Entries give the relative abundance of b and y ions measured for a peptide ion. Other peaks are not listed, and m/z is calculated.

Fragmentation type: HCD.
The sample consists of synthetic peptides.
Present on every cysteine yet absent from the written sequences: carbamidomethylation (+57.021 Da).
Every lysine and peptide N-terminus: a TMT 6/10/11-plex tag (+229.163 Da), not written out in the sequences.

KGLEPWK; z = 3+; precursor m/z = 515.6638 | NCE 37
294.218; 7 [b1^2+] / 322.728; 13 [b2^2+] / 330.208; 20 [y3^2+] / 376.276; 71 [y1] / 379.270; 24 [b3^2+] / 443.792; 100 [b4^2+] / 492.318; 9 [b5^2+] / 562.355; 25 [y2] / 585.358; 8 [b6^2+] / 587.428; 3 [b1]
659.408; 84 [y3] / 757.534; 5 [b3] / 788.450; 12 [y4] / 886.576; 13 [b4] / 958.556; 7 [y6]

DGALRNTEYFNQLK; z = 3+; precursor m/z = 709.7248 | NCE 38
345.197; 61 [b1] / 371.724; 12 [b5^2+] / 376.276; 100 [y1] / 402.219; 10 [b2] / 428.746; 4 [b6^2+] / 473.256; 42 [b3] / 479.269; 4 [b7^2+] / 489.360; 42 [y2] / 543.791; 21 [b8^2+] / 586.340; 25 [b4]
617.418; 16 [y3] / 625.322; 12 [b9^2+] / 698.857; 9 [b10^2+] / 731.461; 16 [y4] / 755.878; 20 [b11^2+] / 819.907; 10 [b12^2+] / 878.530; 10 [y5] / 891.989; 11 [y13^2+] / 1041.593; 7 [y6] / 1086.574; 6 [b8]
1249.637; 3 [b9] / 1510.749; 4 [b11]

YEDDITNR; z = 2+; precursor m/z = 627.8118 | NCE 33
175.119; 36 [y1] / 289.162; 4 [y2] / 390.210; 8 [y3] / 393.234; 12 [b1] / 503.294; 76 [y4] / 522.276; 12 [b2] / 618.321; 48 [y5] / 637.303; 44 [b3] / 733.348; 12 [y6] / 752.330; 100 [b4]
862.390; 12 [y7] / 865.414; 24 [b5] / 966.462; 16 [b6] / 1080.505; 16 [b7]

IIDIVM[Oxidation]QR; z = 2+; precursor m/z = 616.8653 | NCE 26
175.119; 15 [y1] / 303.178; 4 [y2] / 343.254; 35 [b1] / 450.213; 2 [y3] / 456.338; 11 [b2] / 549.281; 2 [y4] / 571.365; 100 [b3] / 662.365; 56 [y5] / 684.449; 14 [b4] / 777.392; 11 [y6]
783.518; 27 [b5] / 890.476; 24 [y7] / 930.553; 9 [b6] / 1058.612; 6 [b7]

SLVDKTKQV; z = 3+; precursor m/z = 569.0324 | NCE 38
246.145; 2 [y2] / 317.202; 22 [b1] / 430.286; 17 [b2] / 501.323; 7 [b5^2+] / 529.355; 13 [b3] / 531.358; 100 [y5^2+] / 551.847; 8 [b6^2+] / 588.871; 13 [y6^2+] / 603.403; 9 [y3] / 638.405; 11 [y7^2+]
644.382; 45 [b4] / 694.948; 11 [y8^2+] / 704.450; 6 [y4] / 730.476; 2 [b7^2+]

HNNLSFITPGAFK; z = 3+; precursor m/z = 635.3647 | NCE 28
298.161; 14 [b3^2+] / 354.703; 20 [b4^2+] / 367.229; 4 [b1] / 374.731; 100 [y5^2+] / 376.276; 20 [y1] / 398.219; 31 [b5^2+] / 425.255; 18 [y6^2+] / 471.753; 26 [b6^2+] / 481.272; 2 [b2] / 523.344; 25 [y2]
528.295; 11 [b7^2+] / 578.819; 16 [b8^2+] / 594.381; 12 [y3] / 595.315; 3 [b3] / 627.346; 1 [b9^2+] / 651.403; 24 [y4] / 708.399; 8 [b4] / 748.456; 86 [y5] / 795.431; 13 [b5] / 849.503; 14 [y6]
942.500; 14 [b6] / 962.587; 2 [y7] / 1055.583; 8 [b7] / 1156.631; 9 [b8]

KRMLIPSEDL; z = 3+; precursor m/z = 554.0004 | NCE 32
132.102; 37 [y1] / 247.129; 34 [y2] / 294.218; 3 [b1^2+] / 372.268; 1 [b2^2+] / 437.788; 4 [b3^2+] / 463.203; 1 [y4] / 494.331; 25 [b4^2+] / 550.873; 78 [b5^2+] / 560.256; 12 [y5] / 587.428; 1 [b1]
599.399; 4 [b6^2+] / 642.915; 37 [b7^2+] / 707.436; 70 [b8^2+] / 764.950; 100 [b9^2+] / 1100.738; 1 [b5]

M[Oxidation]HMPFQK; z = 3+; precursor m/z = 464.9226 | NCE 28
257.636; 21 [b2^2+] / 323.156; 57 [b3^2+] / 326.205; 6 [y3^2+] / 371.683; 8 [b4^2+] / 374.731; 100 [y4^2+] / 376.276; 58 [y1] / 377.206; 4 [b1] / 440.252; 10 [y5^2+] / 445.217; 13 [b5^2+] / 504.334; 94 [y2]
514.265; 61 [b2] / 645.305; 56 [b3] / 651.403; 35 [y3] / 748.456; 80 [y4]

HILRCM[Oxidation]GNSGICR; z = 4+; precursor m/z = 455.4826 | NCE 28
168.078; 2 [y2^2+] / 175.119; 13 [y1] / 184.118; 6 [b1^2+] / 224.620; 8 [y3^2+] / 240.660; 2 [b2^2+] / 253.131; 3 [y4^2+] / 296.647; 7 [y5^2+] / 297.202; 2 [b3^2+] / 335.150; 100 [y2] / 352.860; 6 [b6^3+]
367.229; 26 [b1] / 371.867; 9 [b7^3+] / 375.253; 5 [b4^2+] / 409.881; 36 [b8^3+] / 438.892; 20 [b9^3+] / 448.234; 42 [y3] / 455.268; 94 [b5^2+] / 457.899; 3 [b10^3+] / 480.313; 6 [b2] / 505.255; 50 [y4]
528.786; 5 [b6^2+] / 557.297; 22 [b7^2+] / 592.287; 38 [y5] / 613.763; 2 [y10^2+] / 614.318; 50 [b8^2+] / 657.834; 6 [b9^2+] / 670.305; 8 [y11^2+] / 686.345; 29 [b10^2+] / 706.330; 3 [y6]

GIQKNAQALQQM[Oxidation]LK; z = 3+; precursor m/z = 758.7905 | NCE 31
287.192; 4 [b1] / 318.701; 1 [y3^2+] / 376.276; 41 [y1] / 382.731; 3 [y4^2+] / 400.276; 9 [b2] / 443.300; 9 [b4^2+] / 446.760; 4 [y5^2+] / 489.360; 32 [y2] / 500.321; 14 [b5^2+] / 503.302; 3 [y6^2+]
528.334; 6 [b3] / 535.840; 23 [b6^2+] / 599.869; 78 [b7^2+] / 635.388; 100 [b8^2+] / 636.395; 24 [y3] / 638.368; 1 [y9^2+] / 691.930; 99 [b9^2+] / 755.959; 83 [b10^2+] / 764.454; 31 [y4] / 819.988; 50 [b11^2+]
874.019; 4 [y11^2+] / 892.512; 30 [y5] / 893.506; 26 [b12^2+] / 938.048; 8 [y12^2+] / 950.048; 11 [b13^2+] / 994.590; 2 [y13^2+] / 999.635; 5 [b5] / 1005.596; 15 [y6] / 1070.672; 7 [b6] / 1076.634; 12 [y7]
1198.731; 10 [b7] / 1204.692; 5 [y8] / 1269.768; 11 [b8] / 1275.729; 3 [y9] / 1382.852; 8 [b9] / 1389.772; 2 [y10] / 1510.911; 5 [b10]

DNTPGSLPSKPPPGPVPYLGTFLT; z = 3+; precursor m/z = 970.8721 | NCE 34
233.150; 2 [y2] / 345.197; 8 [b1] / 459.240; 5 [b2] / 560.288; 18 [b3] / 728.414; 100 [b10^2+] / 776.940; 12 [b11^2+] / 801.394; 8 [b6] / 825.467; 3 [b12^2+] / 873.993; 1 [b13^2+] / 902.504; 18 [b14^2+]
911.487; 3 [y8] / 914.478; 14 [b7] / 951.030; 3 [b15^2+] / 1000.565; 64 [b16^2+] / 1098.563; 3 [b9] / 1130.623; 5 [b18^2+] / 1187.165; 2 [b19^2+] / 1215.675; 1 [b20^2+] / 1261.683; 1 [y12] / 1358.735; 1 [y13]
1455.821; 14 [b10] / 1552.874; 1 [b11]